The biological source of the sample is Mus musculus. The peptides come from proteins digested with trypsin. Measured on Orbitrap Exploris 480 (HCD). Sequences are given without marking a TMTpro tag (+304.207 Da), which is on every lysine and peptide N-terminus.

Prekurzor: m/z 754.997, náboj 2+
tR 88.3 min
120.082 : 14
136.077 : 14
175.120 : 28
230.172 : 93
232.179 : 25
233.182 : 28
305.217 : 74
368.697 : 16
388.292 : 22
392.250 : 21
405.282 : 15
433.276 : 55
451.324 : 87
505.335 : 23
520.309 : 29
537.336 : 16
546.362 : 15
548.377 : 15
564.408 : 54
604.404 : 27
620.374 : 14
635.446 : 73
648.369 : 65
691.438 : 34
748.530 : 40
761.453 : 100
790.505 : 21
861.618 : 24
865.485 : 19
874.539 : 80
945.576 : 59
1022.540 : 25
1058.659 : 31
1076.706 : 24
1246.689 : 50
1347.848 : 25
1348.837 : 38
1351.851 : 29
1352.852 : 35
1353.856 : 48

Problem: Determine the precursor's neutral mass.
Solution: Applying (m/z − 1.00728) × 2 yields 1507.979 Da.

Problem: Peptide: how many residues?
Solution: Residue count: 8.

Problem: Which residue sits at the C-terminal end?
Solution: Lysine (K)

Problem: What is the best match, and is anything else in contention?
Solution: QSQLLALK
Confidence: very likely

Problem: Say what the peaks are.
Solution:
761.453: b4
451.324: y1
874.539: b5
305.217: tag ion
635.446: y3
648.369: b3
945.576: b6
433.276: b1
564.408: y2
748.530: y4
1058.659: b7
520.309: b2
1076.706: y7
861.618: y5
405.282: a1
620.374: a3

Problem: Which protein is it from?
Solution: CDK5 regulatory subunit-associated protein 3 (Cdk5rap3, Q99LM2), residues 440 to 447.